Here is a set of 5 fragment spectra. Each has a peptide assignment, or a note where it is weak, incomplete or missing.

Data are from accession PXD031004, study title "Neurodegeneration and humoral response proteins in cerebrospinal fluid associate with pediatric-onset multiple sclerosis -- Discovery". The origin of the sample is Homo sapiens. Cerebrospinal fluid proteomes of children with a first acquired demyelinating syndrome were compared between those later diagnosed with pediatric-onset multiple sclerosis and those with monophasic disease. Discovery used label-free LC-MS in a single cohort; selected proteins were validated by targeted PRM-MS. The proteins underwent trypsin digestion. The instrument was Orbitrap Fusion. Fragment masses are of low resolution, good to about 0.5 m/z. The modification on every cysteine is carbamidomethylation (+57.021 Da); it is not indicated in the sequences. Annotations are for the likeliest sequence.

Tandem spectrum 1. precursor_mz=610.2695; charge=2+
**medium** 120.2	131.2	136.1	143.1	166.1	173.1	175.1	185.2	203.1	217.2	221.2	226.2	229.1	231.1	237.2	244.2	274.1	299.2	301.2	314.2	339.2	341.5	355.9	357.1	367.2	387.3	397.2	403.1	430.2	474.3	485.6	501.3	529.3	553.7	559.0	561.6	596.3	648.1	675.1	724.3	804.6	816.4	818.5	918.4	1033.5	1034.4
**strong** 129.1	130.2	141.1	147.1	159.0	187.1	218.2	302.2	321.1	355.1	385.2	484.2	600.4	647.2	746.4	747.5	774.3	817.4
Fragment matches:
147.1 y1 +K
244.2 y2 +P
301.2 y3 +G
816.4 y9
203.1 b2 +DS
274.1 b3 +A
403.1 b4 +E
817.4 b9
918.4 b10 +T
129.1 y1-H2O
226.2 y2-H2O
175.1 a2
385.2 b4-H2O or y4-NH3
600.4 precursor-H2O(2+)
818.5 b9+i
Candidate: DSAEGGEGNTGPK as its M+1 isotope
Assignment confidence: confident
Intensity explained: 25%
Protein's organism: Homo sapiens
Observed mass: 1218.524 Da (M+1 peak)

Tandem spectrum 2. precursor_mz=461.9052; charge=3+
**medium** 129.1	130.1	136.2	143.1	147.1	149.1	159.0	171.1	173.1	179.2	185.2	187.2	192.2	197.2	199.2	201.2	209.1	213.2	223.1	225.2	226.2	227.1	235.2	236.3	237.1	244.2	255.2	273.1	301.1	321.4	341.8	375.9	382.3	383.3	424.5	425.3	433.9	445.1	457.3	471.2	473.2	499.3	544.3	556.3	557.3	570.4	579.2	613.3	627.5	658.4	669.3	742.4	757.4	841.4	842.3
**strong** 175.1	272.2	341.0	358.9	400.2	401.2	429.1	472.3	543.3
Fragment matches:
175.1 y1 +R
272.2 y2 +P
401.2 y3 +Q(+0.98)
472.3 y4 +A
543.3 y5 +A
658.4 y6 +D
429.1 y12(3+)
400.2 b3 +VYH
499.3 b4 +V
556.3 b5 +G
669.3 b6 +L
841.4 b8 +GD
382.3 b3-H2O
473.2 y4+i
544.3 y5+i
842.3 b8+i
Candidate: VYHVGLGDAAQ(+0.98)PR
Assignment confidence: confident
Intensity explained: 43%
Protein's organism: Homo sapiens
Observed mass: 1382.694 Da

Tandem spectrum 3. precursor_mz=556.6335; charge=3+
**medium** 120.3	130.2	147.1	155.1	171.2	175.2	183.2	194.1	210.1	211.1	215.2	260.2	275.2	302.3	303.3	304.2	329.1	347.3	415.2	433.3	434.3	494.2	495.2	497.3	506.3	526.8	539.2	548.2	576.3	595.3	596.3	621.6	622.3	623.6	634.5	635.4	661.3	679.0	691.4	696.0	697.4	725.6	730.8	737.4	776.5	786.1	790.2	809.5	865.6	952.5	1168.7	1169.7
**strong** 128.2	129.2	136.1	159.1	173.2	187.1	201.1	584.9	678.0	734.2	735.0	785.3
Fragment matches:
147.1 y1 +K
260.2 y2 +L
347.3 y3 +S
494.2 y4 +F
622.3 y5 +Q
737.4 y6 +N(+0.98)
865.6 y7 +K
433.3 y7(2+)
952.5 y8 +S
1168.7 y10 +DT
584.9 y10(2+)
634.5 y11(2+) +V
678.0 y12(2+) +S
734.2 y13(2+) +I
201.1 b2 +VT
661.3 b12(2+)
129.2 y1-H2O
183.2 b2-H2O
696.0 b13-H2O(2+)
173.2 a2
785.3 y14(2+) or b8-H2O
120.3 imm(F)
Candidate: VTISVDTSKN(+0.98)QFSLK
Assignment confidence: leaning
Close rivals: VTISVDTSKNQ(+0.98)FSLK (doubtful)
Same sequence; the site is what is uncertain.
Observed mass: 1666.879 Da

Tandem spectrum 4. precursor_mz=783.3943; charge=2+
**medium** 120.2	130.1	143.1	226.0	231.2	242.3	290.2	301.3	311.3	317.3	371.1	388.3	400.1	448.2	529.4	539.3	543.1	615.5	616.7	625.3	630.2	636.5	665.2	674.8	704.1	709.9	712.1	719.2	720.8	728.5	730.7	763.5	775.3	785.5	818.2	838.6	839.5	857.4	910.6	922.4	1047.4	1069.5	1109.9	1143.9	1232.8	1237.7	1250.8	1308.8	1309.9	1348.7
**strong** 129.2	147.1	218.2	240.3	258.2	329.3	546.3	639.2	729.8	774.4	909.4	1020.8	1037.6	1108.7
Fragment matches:
147.1 y1 +K
218.2 y2 +A
317.3 y3 +V
388.3 y4 +A
546.3 y6 +SA
838.6 y8 +Q(+0.98)Y
909.4 y9 +A
1037.6 y10 +Q
1108.7 y11 +A
1237.7 y12 +E
1308.8 y13 +A
719.2 y14(2+) +K
258.2 b2 +EK
329.3 b3 +A
529.4 b5 +EA
728.5 b7 +QA
857.4 b8 +Q(+0.98)
1348.7 b13
129.2 y1-H2O
240.3 b2-H2O
311.3 b3-H2O
839.5 b8-H2O
301.3 a3
774.4 precursor-H2O(2+)
910.6 y9+i
1109.9 y11+i
1309.9 y13+i
Candidate: EKAEAQAQ(+0.98)YSAAVAK
Assignment confidence: confident
Intensity explained: 56%
Protein's organism: Homo sapiens
Observed mass: 1564.774 Da

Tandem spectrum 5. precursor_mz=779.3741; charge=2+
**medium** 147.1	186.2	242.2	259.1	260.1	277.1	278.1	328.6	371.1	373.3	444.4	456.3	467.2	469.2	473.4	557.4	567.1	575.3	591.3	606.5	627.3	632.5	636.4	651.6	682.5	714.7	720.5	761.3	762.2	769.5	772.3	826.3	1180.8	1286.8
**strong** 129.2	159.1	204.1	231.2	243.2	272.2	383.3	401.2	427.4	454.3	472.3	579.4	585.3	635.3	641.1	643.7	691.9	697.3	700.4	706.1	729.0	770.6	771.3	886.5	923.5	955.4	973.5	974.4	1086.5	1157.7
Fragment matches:
277.1 y2 +EE
635.3 y5 +KET
886.5 y7 +NH
973.5 y8 +S
1086.5 y9 +I
1157.7 y10 +A
579.4 y10(2+)
1286.8 y11 +E
643.7 y11(2+)
700.4 y12(2+) +L
729.0 y13(2+) +G
159.1 b2 +TG
272.2 b3 +L
401.2 b4 +E
472.3 b5 +A
585.3 b6 +I
923.5 b9 +SNH
1180.8 b11 +KE
706.1 b13(2+) +TE
259.1 y2-H2O
383.3 b4-H2O
454.3 b5-H2O
373.3 a4
557.4 a6
770.6 precursor-H2O(2+)
473.4 b5+i
636.4 y5+i
974.4 y8+i
Candidate: TGLEAISNHKETEE
Assignment confidence: confident
Intensity explained: 56%
Protein's organism: Homo sapiens
Observed mass: 1556.734 Da
Cleavage: one end was not made by the enzyme